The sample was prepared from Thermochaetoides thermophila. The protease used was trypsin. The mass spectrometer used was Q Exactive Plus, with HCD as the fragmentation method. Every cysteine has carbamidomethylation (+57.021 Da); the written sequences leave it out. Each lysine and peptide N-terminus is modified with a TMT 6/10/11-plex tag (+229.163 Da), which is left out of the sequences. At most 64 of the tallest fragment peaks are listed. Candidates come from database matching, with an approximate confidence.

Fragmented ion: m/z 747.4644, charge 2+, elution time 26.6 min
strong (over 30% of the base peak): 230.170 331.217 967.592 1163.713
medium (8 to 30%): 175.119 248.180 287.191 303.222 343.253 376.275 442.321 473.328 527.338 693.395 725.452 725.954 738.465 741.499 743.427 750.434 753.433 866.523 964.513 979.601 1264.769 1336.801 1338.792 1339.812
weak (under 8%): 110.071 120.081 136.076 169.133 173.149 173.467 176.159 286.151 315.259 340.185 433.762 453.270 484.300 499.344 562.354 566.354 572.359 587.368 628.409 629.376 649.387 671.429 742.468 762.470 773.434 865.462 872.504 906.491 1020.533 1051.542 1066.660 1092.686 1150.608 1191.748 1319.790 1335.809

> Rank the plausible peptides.
- TPVPELIIVQR (confidence 0.99)

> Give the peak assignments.
175.119 y1, 230.170 tag ion, 286.151 y2-NH3, 303.222 a1, 331.217 b1, 340.185 internal-PEL, 453.270 internal-PELI, 484.300 y8²⁺, 499.344 a3, 527.338 b3, 566.354 internal-PELII, 628.409 y5, 649.387 internal-PVPELI, 738.465 parent-H2O²⁺, 741.499 y6, 753.433 b5, 866.523 b6, 967.592 y8, 979.601 b7, 1066.660 y9, 1092.686 b8, 1163.713 y10, 1191.748 b9
Further peaks fit a co-eluting peptide: IVWDYNPK (2+), giving 376.275 y1, 442.321 b2, 473.328 y2, 587.368 y3, 743.427 b4, 750.434 y4, 865.462 y5, 906.491 b5, 1020.533 b6, 1051.542 y6, 1150.608 y7